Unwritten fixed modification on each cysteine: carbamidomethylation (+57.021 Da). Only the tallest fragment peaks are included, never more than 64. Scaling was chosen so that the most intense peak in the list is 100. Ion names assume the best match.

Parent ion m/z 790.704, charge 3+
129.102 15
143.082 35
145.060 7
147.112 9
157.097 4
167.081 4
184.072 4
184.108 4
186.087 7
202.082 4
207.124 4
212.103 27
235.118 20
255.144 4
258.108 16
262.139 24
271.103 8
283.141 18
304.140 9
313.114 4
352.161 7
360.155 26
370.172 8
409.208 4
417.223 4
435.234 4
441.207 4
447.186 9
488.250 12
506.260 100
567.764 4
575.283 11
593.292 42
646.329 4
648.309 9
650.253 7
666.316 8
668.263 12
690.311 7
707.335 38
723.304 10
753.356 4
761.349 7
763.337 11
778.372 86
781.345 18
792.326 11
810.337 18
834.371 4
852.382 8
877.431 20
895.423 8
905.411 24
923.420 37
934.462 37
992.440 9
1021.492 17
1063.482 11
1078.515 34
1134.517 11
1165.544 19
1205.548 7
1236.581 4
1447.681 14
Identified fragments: 129.102 y(1)-H2O | 143.082 b(2) | 145.060 GS internal | 147.112 y(1) | 157.097 GV internal | 184.072 NS-H2O internal | 184.108 PN-CO internal | 186.087 NA internal | 202.082 NS internal | 207.124 PH-CO internal | 212.103 PN internal | 235.118 PH internal | 258.108 b(3) | 262.139 y(2) | 283.141 PNA internal | 360.155 PFD internal | 370.172 PNAS internal | 409.208 y(3) | 435.234 PHSL internal | 447.186 SPFD internal | 488.250 y(4)-H2O | 506.260 y(4) | 567.764 b(12)(2+) | 575.283 y(5)-H2O | 593.292 y(5) | 646.329 PHSLPN internal | 690.311 y(6)-NH3 | 707.335 y(6) | 723.304 b(8) | 761.349 y(7)-NH3 | 778.372 y(7) | 792.326 b(9)-H2O | 810.337 b(9) | 895.423 a(10) | 905.411 b(10)-H2O | 923.420 b(10) | 934.462 y(9) | 1021.492 y(10) | 1078.515 y(11) | 1134.517 b(12) | 1165.544 y(12) | 1205.548 b(13) | 1236.581 y(13) | 1447.681 y(15)
Potential peptides:
1) AADGSSPHSLPNASGSGVANSPFDK [99%]
Modified residues: none; Monoisotopic mass: 2369.0884 Da; Share of listed intensity explained: 83%; Bonds covered: 17 of 24; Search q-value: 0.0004; Observed mass: 2369.090 Da; Order not fixed by the main ion series: G4-H8, P11-N12, G17-V18

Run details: Enzyme: trypsin. MS/MS acquired on Orbitrap Fusion.